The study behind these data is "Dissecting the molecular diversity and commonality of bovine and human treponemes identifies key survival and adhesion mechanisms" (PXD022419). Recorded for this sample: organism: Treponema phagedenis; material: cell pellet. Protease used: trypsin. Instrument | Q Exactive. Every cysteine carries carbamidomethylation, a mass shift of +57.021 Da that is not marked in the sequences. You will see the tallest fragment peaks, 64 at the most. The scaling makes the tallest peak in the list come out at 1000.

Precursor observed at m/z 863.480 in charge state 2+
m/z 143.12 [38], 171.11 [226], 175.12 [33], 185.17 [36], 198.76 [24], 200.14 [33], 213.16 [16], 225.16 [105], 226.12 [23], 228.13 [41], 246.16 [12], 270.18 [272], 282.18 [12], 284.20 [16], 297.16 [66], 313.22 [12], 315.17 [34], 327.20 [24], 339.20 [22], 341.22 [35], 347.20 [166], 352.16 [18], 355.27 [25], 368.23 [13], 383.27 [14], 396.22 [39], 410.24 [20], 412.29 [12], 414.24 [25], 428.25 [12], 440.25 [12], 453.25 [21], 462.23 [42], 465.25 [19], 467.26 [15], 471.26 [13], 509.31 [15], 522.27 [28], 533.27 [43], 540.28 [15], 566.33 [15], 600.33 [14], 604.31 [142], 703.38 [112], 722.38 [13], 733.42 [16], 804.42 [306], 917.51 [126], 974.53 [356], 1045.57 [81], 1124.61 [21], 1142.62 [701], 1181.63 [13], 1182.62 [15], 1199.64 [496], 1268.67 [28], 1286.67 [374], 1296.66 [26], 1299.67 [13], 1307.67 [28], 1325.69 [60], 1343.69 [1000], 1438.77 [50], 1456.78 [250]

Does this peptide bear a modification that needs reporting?
None.

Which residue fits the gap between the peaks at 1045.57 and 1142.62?
The gap amounts to 97.05; the matching residue is proline (P) at residue mass 97.05.

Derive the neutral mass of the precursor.
1724.945 Da; that is (m/z − 1.00728) times 2.

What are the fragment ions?
y1 +R (175.12) | y2 +A (246.16) | y3 +T (347.20) | y4 +D (462.23) | y5 +A (533.27) | y6 +A (604.31) | y7 +V (703.38) | y8 +T (804.42) | y9 +L (917.51) | y10 +G (974.53) | y11 +A (1045.57) | y12 +P (1142.62) | y13 +G (1199.64) | y13(2+) (600.33) | y14 +S (1286.67) | y15 +G (1343.69) | y16 +I (1456.78) | b2 +VA (171.11) | b3 +V (270.18) | b4 +I (383.27) | y12-H2O (1124.61) | y13-H2O (1181.63) | y13-NH3 (1182.62) | y14-H2O (1268.67) | y15-H2O (1325.69) | y16-H2O (1438.77) | b6-H2O (509.31) | b7-H2O (566.33) | a2 (143.12) | a4 (355.27) | VI-CO internal (185.17) | VI internal (213.16) | GPA internal (226.12) | AVI internal (284.20) | IGSG internal (315.17) | PAGL internal (339.20) | AVIG internal (341.22) | PAGLT internal (440.25)

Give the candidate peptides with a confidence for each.
  VAVIGSGPAGLTVAADTAR - very strong, 99%